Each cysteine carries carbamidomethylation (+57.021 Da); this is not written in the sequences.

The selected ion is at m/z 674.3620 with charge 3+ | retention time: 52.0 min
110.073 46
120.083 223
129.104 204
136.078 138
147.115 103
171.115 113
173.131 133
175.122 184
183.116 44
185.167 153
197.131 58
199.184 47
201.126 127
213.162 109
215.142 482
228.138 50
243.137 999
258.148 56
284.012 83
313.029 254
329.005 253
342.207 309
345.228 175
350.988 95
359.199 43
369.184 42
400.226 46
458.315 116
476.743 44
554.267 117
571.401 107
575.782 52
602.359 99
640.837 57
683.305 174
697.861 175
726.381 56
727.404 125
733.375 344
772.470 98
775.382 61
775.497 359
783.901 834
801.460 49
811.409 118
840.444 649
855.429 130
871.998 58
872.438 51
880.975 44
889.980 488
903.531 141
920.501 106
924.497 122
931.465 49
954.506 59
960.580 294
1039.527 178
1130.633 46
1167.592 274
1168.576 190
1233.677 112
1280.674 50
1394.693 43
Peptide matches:
* LEVLTANIQDLKEEYSR (prob. 99%)
Modified residues: none
Chemical formula: C88H145N23O31
Precursor mass error: +8.1 ppm
Matched intensity: 60%
Bonds covered: 14 of 16
Observed mass: 2020.064 Da
Annotation:
ion	m/z
y1	175.122
y4	554.267
y5	683.305
y6	811.409
y7	924.497
y8	1039.527
y9	1167.592
y10	1280.674
y10^2	640.837
y11	1394.693
y11^2	697.861
y12^2	733.375
y13^2	783.901
y14^2	840.444
y15^2	889.980
y16^2	954.506
b2	243.137
b3	342.207
y9-NH3^2	575.782
y13-NH3^2	775.382
y15-H2O^2	880.975
a2	215.142
internal VL-CO	185.167
internal VL	213.162
internal NI	228.138
internal KE	258.148
internal LTAN	400.226
Imm-Y	136.078

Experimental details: Origin (species): Homo sapiens. Fragment ions were generated by HCD.